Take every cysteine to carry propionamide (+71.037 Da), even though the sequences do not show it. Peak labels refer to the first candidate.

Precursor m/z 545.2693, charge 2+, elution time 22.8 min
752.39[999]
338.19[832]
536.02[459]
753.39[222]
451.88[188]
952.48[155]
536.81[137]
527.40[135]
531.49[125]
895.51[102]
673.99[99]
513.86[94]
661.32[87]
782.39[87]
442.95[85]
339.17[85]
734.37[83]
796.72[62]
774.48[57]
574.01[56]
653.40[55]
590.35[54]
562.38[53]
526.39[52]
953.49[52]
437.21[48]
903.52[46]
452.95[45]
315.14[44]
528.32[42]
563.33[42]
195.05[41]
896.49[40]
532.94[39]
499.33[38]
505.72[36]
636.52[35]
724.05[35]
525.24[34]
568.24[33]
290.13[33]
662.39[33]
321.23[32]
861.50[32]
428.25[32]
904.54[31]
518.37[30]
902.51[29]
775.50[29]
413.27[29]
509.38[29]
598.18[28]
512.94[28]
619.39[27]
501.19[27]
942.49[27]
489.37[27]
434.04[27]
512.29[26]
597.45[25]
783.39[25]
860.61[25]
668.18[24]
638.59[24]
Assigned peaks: 338.19 = y2, 653.40 = y5, 782.39 = y6, 895.51 = y7, 952.48 = y8, 195.05 = b2, 437.21 = b4, 752.39 = b7, 321.23 = y2-NH3, 290.13 = b3-H2O, 619.39 = b6-H2O, 734.37 = b7-H2O, 536.02 = precursor-H2O²⁺, 753.39 = b7 iso1, 783.39 = y6 iso1, 896.49 = y7 iso1, 953.49 = y8 iso1
Assignment: HGLETVDYR, 0.99
Calculated monoisotopic mass: 1088.5251 Da
Backbone bonds with an ion: 5 of 8
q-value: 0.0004

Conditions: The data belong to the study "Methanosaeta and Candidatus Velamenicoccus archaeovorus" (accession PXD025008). The sample: run type: fraction series; organism: Methanosaeta and Candidatus Velamenicoccus archaeovorus (enrichment culture); material: cells; medium: methanogenic medium with limonene as carbon source; fraction: gel slice 10. Protease: trypsin. Fragmentation was carried out by CID, with LTQ Orbitrap Velos as the instrument. Fragment m/z values are accurate only to about 0.5.